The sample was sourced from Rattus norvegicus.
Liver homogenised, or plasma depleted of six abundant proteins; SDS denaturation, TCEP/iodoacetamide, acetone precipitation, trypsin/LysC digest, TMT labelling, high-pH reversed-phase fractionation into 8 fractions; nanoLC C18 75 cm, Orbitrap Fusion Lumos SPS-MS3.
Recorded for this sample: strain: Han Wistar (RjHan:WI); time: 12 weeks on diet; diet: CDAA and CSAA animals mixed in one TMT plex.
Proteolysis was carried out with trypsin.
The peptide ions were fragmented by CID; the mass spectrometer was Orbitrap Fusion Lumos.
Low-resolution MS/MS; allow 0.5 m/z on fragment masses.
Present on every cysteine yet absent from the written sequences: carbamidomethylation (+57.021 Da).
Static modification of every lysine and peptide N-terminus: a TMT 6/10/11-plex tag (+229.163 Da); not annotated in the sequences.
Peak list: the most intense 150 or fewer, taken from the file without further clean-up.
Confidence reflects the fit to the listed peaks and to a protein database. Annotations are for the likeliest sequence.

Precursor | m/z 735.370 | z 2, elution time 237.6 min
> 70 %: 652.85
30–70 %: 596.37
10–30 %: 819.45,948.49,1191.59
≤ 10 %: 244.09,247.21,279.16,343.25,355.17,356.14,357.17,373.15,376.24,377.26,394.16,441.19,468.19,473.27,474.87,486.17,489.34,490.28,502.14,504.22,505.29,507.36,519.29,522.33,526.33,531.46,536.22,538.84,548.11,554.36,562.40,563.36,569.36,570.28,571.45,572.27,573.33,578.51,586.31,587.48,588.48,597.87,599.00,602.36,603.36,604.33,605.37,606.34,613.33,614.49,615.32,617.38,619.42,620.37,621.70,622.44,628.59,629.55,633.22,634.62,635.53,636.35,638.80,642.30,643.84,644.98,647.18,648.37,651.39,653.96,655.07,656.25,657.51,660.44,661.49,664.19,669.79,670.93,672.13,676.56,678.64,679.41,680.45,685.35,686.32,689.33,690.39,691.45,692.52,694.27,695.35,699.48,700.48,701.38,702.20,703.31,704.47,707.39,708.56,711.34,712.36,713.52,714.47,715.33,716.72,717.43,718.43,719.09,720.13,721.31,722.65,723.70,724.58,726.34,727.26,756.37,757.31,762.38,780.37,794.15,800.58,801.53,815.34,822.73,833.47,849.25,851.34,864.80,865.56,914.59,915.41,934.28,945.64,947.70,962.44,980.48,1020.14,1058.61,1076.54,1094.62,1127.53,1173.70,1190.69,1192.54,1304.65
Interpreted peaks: y5 651.39; b2 490.28; b3 619.42; b4 690.39; b5 819.45; b6 948.49; b7 1076.54; b8 1191.59; y3-H2O 376.24; parent-H2O^2 726.34; y3-H2O M+1 377.26; b3 M+1 620.37; b4 M+1 691.45; b8 M+1 1192.54
Assignment: LFEAEEQDLF [high]
Molecular formula: C65[13C]4H101N12[15N]O22
Theoretical neutral mass: 1468.7289 Da
Neutral mass: 1468.725 Da
Termini: one end was not made by the enzyme
Order not fixed by the main ion series: L1-F2, L9-F10